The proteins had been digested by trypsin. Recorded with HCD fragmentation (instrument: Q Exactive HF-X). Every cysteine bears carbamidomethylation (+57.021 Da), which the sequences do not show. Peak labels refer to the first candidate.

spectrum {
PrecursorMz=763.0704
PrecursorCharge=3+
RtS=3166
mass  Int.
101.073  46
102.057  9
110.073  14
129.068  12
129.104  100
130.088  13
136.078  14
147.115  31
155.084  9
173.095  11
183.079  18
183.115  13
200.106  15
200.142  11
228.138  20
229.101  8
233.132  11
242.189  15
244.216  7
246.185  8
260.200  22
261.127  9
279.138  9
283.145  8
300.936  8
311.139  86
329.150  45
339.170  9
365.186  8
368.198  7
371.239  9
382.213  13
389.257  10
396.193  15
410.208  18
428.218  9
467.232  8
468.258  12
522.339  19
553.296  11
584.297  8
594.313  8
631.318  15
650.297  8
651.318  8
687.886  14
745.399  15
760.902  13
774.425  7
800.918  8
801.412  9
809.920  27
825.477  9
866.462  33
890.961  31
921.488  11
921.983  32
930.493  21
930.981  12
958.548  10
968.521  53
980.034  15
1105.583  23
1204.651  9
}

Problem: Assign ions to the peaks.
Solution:
- 147.12: y1 +K
- 260.20: y2 +L
- 522.34: y4 +YV
- 968.52: y8
- 1105.58: y9 +H
- 553.30: y9 2+
- 1204.65: y10 +V
- 687.89: y12 2+ +GL
- 745.40: y13 2+ +N(+0.98)
- 809.92: y14 2+ +E
- 866.46: y15 2+ +I
- 930.49: y16 2+ +Q
- 980.03: y17 2+ +V
- 329.15: b3 +EAQ
- 428.22: b4 +V
- 129.10: y1-H2O
- 130.09: y1-NH3
- 242.19: y2-H2O
- 594.31: y10-NH3 2+
- 800.92: y14-H2O 2+
- 801.41: y14-NH3 2+
- 921.49: y16-H2O 2+
- 921.98: y16-NH3 2+
- 183.08: b2-H2O
- 311.14: b3-H2O
- 410.21: b4-H2O
- 102.06: a1
- 173.10: a2
- 200.11: int(AQ)
- 200.14: int(QV-CO)
- 228.14: int(QV)
- 101.07: imm. Q
- 110.07: imm. H
- 136.08: imm. Y

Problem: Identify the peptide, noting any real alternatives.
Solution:
#1 EAQVQIEN(+0.98)GLVHPAYDYVLK - firm, 99%